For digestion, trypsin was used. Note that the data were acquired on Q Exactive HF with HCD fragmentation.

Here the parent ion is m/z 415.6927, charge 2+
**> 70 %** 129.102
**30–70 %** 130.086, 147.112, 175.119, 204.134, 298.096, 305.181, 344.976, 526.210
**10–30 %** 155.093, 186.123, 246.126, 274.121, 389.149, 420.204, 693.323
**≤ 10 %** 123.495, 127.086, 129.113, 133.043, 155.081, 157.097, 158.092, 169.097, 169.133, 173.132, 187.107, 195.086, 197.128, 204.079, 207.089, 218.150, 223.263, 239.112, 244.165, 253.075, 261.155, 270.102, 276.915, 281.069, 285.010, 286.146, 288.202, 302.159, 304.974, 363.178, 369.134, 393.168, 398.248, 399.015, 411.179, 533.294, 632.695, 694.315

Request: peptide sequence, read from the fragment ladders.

The precursor appears at m/z 415.6927 with charge 2+; its neutral mass is 829.371 Da.

Reading the y ions from the C-terminus, with water plus a proton (19.018) as the start:
y1 147.112: +128.094 = K
y2 204.134: +57.022 = G
y3 305.181: +101.047 = T
y4 420.204: +115.023 = D
y5 533.294: +113.090 = L/I
y6 693.323: +160.029 = C(+57.02)
Difference between MH+ and the last y ion: 137.06 = H

Take a proton (1.007) as the start and read the b series from the N-terminus:
b2 298.096: +297.089 = possibly C(+57.02) + H (order not shown)
b3 411.179: +113.083 = L/I
b4 526.210: +115.031 = D
Between the last b ion and the whole peptide (MH+ - H2O): 286.16 = a stretch of undetermined residues

The peptide that matches is HC[Carbamidomethyl]LDTGK, with a calculated mass of 829.375 Da. The mass differences alone cannot distinguish L from I.

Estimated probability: 99%
Fragment annotation: 129.10 [y1-H2O], 130.09 [y1-NH3], 133.04 [Imm-C(cam)], 147.11 [y1], 186.12 [y2-H2O], 187.11 [y2-NH3], 204.13 [y2], 246.13 [int(C[Carbamidomethyl]L-CO)], 270.10 [a2], 274.12 [int(C[Carbamidomethyl]L)], 298.10 [b2], 305.18 [y3], 389.15 [int(C[Carbamidomethyl]LD)], 393.17 [b3-H2O], 411.18 [b3], 420.20 [y4], 526.21 [b4], 533.29 [y5], 693.32 [y6]